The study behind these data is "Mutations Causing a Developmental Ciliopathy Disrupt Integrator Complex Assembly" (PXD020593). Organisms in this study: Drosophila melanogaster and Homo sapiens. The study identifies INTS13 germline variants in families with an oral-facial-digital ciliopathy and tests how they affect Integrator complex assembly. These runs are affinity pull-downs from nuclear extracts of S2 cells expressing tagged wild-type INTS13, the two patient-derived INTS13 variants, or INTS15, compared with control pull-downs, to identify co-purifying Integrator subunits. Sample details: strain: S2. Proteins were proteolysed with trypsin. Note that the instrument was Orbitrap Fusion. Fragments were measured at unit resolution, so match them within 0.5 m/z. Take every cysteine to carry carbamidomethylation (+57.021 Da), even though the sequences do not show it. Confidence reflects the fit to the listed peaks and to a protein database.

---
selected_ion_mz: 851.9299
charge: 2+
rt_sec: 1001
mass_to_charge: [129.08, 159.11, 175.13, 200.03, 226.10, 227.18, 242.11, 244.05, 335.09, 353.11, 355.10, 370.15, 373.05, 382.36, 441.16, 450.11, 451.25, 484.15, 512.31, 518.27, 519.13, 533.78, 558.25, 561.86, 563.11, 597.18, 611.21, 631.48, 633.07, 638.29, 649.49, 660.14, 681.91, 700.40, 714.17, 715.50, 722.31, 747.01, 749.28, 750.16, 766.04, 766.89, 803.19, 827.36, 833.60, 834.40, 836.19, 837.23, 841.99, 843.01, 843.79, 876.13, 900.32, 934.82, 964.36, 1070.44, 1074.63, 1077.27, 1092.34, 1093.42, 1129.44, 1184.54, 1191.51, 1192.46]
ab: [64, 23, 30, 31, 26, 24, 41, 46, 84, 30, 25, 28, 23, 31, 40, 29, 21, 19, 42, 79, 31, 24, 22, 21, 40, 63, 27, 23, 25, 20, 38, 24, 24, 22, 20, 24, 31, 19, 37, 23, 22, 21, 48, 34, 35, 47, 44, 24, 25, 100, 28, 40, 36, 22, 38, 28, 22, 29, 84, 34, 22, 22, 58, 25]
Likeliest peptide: LQQAAVQQSSVIDCR
Assignment confidence: high
Modifications: only the fixed ones
Elemental formula: C69H119N23O25S
Precursor error: -0.9 ppm
Bonds covered: 12 of 14
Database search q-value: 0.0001
Protein: E3 ubiquitin-protein ligase listerin (Ltn1, Q9VW09)
Protein's organism: Drosophila melanogaster
Precursor neutral mass: 1701.845 Da
Annotation: 843.01 is prec-H2O++; 1092.34 is y9; 335.09 is y2; 1191.51 is y10; 836.19 is y7; 512.31 is b5; 242.11 is b2; 563.11 is y4; 441.16 is b4; 964.36 is y8; 749.28 is y6; 1093.42 is y9 13C; 353.11 is b3-NH3; 175.13 is y1; 450.11 is y3; 370.15 is b3; 611.21 is b6; 1192.46 is y10 13C; 837.23 is y7 13C; 750.16 is y6 13C; 484.15 is a5